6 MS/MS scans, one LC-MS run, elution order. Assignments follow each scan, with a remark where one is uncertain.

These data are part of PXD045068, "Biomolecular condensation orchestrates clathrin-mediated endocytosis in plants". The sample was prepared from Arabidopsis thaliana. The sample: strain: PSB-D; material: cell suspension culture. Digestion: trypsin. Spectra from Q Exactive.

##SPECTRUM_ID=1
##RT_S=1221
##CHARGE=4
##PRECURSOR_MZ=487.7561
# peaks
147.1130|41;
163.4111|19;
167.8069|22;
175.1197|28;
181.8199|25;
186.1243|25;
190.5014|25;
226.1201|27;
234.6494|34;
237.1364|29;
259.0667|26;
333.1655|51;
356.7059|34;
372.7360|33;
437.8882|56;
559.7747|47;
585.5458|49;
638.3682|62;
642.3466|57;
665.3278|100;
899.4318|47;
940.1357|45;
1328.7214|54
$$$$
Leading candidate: KPQGIGGPEGKPHPGSNYK
Estimated probability: 0.60
Measured neutral mass: 1946.995 Da
Peak identities: y1 +K (147.1130), y6 (665.3278), y6 2+ (333.1655), y8 +PH (899.4318), b7 (638.3682), b13 2+ (642.3466)

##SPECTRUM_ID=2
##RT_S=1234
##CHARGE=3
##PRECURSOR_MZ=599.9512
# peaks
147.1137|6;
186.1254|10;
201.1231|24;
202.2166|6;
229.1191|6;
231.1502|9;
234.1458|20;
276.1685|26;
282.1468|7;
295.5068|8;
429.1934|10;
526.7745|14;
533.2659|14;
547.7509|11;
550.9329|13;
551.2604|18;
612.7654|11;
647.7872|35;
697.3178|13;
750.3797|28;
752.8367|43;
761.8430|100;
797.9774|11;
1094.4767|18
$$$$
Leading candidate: FKEVAESEEEKEESK
Estimated probability: 0.90
Molecular formula: C76H120N18O32
Error: +0.1 ppm
Share of listed intensity explained: 68%
Bond coverage: 7 of 14
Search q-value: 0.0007
Measured neutral mass: 1796.832 Da
Peak identities: y1 +K (147.1137), y2 +S (234.1458), y9 (1094.4767), y9 2+ (547.7509), y11 2+ +AE (647.7872), y12 2+ +V (697.3178), y13 2+ +E (761.8430), y14 3+ +K (550.9329), b2 +FK (276.1685), y13-H2O 2+ (752.8367), internal EV-CO (201.1231), internal EV (229.1191)

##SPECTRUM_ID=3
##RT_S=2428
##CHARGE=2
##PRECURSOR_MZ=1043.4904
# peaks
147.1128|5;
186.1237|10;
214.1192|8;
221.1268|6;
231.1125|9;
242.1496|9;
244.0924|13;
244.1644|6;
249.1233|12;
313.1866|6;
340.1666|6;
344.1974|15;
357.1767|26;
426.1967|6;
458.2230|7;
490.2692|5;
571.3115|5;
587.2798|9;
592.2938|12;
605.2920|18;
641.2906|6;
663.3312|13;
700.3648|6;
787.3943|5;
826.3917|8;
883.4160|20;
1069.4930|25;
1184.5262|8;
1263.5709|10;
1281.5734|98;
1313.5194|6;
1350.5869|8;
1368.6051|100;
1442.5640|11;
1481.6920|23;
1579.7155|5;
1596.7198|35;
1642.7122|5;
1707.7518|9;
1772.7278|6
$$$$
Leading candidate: FTIQDISPDWGYANETTK
Estimated probability: 0.99
Molecular formula: C94H136N22O32
Error: -1.4 ppm
Share of listed intensity explained: 87%
Bond coverage: 12 of 17
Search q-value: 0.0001
Measured neutral mass: 2084.966 Da
Peak identities: y1 +K (147.1128), y5 (592.2938), y6 +A (663.3312), y7 +Y (826.3917), y8 +G (883.4160), y9 +W (1069.4930), y10 +D (1184.5262), y11 +P (1281.5734), y11 2+ (641.2906), y12 +S (1368.6051), y13 +I (1481.6920), y14 +D (1596.7198), b2 +FT (249.1233), b4 +IQ (490.2692), b5 +D (605.2920), y11-H2O (1263.5709), y12-H2O (1350.5869), y15-NH3 (1707.7518), b2-H2O (231.1125), b3-H2O (344.1974), b5-H2O (587.2798), b6-H2O (700.3648), b7-H2O (787.3943), a2 (221.1268), internal IQ (242.1496), internal QD (244.0924), internal IQD (357.1767), internal TIQD (458.2230)

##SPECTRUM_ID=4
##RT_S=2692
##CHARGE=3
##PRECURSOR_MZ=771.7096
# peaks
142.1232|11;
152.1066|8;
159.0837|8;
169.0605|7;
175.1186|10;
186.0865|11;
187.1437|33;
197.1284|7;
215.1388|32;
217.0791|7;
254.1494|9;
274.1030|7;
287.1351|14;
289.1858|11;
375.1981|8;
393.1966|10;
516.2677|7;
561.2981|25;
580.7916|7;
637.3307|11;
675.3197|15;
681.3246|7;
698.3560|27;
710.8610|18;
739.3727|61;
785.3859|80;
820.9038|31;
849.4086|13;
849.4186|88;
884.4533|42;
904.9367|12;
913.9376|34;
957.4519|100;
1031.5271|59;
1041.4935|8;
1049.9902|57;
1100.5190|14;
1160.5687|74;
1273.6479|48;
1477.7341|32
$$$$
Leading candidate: LTGQSEGYGFIEFVSHSVAER
Estimated probability: 0.99
Molecular formula: C103H153N27O34
Error: -0.2 ppm
Share of listed intensity explained: 93%
Bond coverage: 17 of 20
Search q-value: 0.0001
Measured neutral mass: 2312.107 Da
Peak identities: y1 +R (175.1186), y3 +AE (375.1981), y5 +SV (561.2981), y6 +H (698.3560), y7 +S (785.3859), y7 2+ (393.1966), y8 +V (884.4533), y9 +F (1031.5271), y9 2+ (516.2677), y10 +E (1160.5687), y10 2+ (580.7916), y11 +I (1273.6479), y11 2+ (637.3307), y12 2+ +F (710.8610), y13 +G (1477.7341), y13 2+ (739.3727), y14 2+ +Y (820.9038), y15 2+ +G (849.4186), y16 2+ +E (913.9376), y17 2+ +S (957.4519), y19 2+ +GQ (1049.9902), y20 2+ +T (1100.5190), b2 +LT (215.1388), y2-NH3 (287.1351), y6-NH3 (681.3246), y16-H2O 2+ (904.9367), y19-NH3 2+ (1041.4935), b2-H2O (197.1284), b3-H2O (254.1494), a2 (187.1437), internal GQ (186.0865), internal SE (217.0791), internal SEG (274.1030)

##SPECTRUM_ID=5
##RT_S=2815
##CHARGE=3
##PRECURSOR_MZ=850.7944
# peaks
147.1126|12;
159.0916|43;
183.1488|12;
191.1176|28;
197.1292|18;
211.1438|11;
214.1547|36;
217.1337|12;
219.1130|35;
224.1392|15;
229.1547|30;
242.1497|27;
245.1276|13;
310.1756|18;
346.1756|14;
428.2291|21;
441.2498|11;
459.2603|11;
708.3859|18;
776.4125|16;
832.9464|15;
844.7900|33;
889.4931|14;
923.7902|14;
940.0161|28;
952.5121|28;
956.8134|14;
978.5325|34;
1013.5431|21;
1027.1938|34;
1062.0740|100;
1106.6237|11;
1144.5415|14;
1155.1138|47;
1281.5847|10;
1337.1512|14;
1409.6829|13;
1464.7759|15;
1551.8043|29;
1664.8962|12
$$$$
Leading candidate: QLWPFTIISGTAEKPMIVVEYK
Estimated probability: 0.99
Molecular formula: C121H188N26O32S
Error: +0.4 ppm
Share of listed intensity explained: 69%
Bond coverage: 12 of 21
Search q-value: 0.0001
Measured neutral mass: 2549.361 Da
Peak identities: y1 +K (147.1126), y2 +Y (310.1756), y8 (978.5325), y9 +K (1106.6237), y13 (1464.7759), y14 +S (1551.8043), y14 2+ (776.4125), y15 +I (1664.8962), y15 2+ (832.9464), y16 2+ +I (889.4931), y17 2+ +T (940.0161), y18 2+ +F (1013.5431), y19 2+ +P (1062.0740), y19 3+ (708.3859), y20 2+ +W (1155.1138), b2 +QL (242.1497), b3 +W (428.2291), b2-H2O (224.1392), a2 (214.1547), p-H2O 3+ (844.7900), internal PF-CO (217.1337), internal PF (245.1276), internal PFT (346.1756), internal PMIV (441.2498), internal PFTI (459.2603), Imm-W (159.0916)

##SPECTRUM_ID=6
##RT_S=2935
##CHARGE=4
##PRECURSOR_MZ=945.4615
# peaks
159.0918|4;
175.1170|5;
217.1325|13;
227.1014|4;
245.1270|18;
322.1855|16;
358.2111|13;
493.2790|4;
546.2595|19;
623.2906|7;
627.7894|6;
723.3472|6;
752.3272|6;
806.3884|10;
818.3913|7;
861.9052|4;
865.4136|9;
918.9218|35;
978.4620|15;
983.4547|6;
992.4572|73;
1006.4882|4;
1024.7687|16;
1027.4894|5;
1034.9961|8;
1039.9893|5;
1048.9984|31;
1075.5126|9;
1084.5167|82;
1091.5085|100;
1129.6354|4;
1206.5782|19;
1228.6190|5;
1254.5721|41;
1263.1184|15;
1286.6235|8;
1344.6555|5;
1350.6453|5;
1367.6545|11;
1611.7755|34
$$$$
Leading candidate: NKETGWDTPIHVDAASGGFIAPFLYPELEWDFR
Estimated probability: 0.90
Molecular formula: C177H248N42O51
Error: +1.7 ppm
Share of listed intensity explained: 89%
Bond coverage: 14 of 32
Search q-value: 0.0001
Measured neutral mass: 3777.817 Da
Peak identities: y1 +R (175.1170), y2 +F (322.1855), y4 +WD (623.2906), y5 +E (752.3272), y6 +L (865.4136), y8 +PE (1091.5085), y8 2+ (546.2595), y9 +Y (1254.5721), y9 2+ (627.7894), y10 +L (1367.6545), y12 +PF (1611.7755), y12 2+ (806.3884), b15 2+ (818.3913), b16 2+ +S (861.9052), b18 2+ +GG (918.9218), b19 2+ +F (992.4572), b20 2+ +I (1048.9984), b21 2+ +A (1084.5167), b21 3+ (723.3472), b23 2+ +PF (1206.5782), b24 2+ +L (1263.1184), b25 2+ +Y (1344.6555), b19-H2O 2+ (983.4547), b20-H2O 2+ (1039.9893), b21-H2O 2+ (1075.5126), internal PF-CO (217.1325), internal PE (227.1014), internal PF (245.1270), internal PFL (358.2111), Imm-W (159.0918)